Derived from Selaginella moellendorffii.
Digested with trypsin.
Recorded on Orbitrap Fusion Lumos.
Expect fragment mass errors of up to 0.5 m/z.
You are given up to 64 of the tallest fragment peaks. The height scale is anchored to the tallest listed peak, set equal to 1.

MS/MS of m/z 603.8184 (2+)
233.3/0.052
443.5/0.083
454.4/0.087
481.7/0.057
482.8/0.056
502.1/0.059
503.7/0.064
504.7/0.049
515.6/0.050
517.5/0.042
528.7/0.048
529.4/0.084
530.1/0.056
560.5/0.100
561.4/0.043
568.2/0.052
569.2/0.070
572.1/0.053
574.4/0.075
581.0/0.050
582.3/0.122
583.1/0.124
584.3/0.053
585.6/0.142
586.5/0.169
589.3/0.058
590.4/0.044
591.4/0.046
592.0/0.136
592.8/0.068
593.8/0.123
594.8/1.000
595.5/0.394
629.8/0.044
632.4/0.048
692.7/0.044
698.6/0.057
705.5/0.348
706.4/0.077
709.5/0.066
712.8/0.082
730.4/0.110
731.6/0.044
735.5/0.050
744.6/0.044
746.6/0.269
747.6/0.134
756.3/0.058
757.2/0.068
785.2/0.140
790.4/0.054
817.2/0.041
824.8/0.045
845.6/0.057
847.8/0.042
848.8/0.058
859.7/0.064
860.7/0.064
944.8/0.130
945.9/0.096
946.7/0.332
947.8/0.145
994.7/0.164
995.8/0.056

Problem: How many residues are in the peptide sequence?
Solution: 10 residues.

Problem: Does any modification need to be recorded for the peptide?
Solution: The answer is no.

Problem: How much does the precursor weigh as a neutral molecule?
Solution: Subtract 1.00728 from the m/z and multiply the result by 2: 1205.622 Da.

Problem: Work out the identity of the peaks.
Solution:
560.5  y5
746.6  y6
859.7  y7
946.7  y8
860.7  b7
443.5  b4-18
744.6  b6-17
233.3  a2
594.8  prec-18^2
561.4  y5 iso1
747.6  y6 iso1
947.8  y8 iso1

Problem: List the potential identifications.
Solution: IFSIWNVDGR 0.99

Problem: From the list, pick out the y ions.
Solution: y5, y6, y7 and y8.

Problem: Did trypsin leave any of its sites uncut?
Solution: No missed cleavages.